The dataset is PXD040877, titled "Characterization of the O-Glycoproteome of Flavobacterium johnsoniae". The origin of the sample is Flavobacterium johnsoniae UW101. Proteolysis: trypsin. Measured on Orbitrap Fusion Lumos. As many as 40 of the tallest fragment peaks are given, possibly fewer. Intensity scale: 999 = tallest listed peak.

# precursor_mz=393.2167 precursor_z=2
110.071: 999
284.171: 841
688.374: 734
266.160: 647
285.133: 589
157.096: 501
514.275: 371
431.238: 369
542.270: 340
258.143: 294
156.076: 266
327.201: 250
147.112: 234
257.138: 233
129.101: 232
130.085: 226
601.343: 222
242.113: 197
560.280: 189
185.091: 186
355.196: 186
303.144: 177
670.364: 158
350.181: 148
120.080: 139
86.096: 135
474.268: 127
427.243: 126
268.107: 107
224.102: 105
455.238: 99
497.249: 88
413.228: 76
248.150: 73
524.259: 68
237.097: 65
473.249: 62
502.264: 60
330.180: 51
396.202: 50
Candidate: PSGIFHK (prob. 99%)
Modifications: none
Calculated mass: 784.4232 Da
Mass error: -5.5 ppm
Share of listed intensity explained: 78%
Bond coverage: 6 of 6
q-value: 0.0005
Protein match: Adenylosuccinate synthetase (purA, A5FHR3)
Protein positions: 56-62
Organism: Flavobacterium johnsoniae
Order taken from the database: none
Labelled peaks: imm. L/I (86.10), imm. H (110.07), imm. F (120.08), y1-H2O+ (129.10), y1-NH3+ (130.09), y1+ (147.11), a2+ (157.10), b2+ (185.09), b3-H2O+ (224.10), b3+ (242.11), int(FH-CO) (257.14), int(SGI) (258.14), y2-H2O+ (266.16), y2+ (284.17), int(FH) (285.13), a4+ (327.20), b4+ (355.20), y3-H2O+ (413.23), y3+ (431.24), int(GIFH) (455.24), a5+ (474.27), b5+ (502.26), y5+ (601.34), y6-H2O+ (670.36), y6+ (688.37)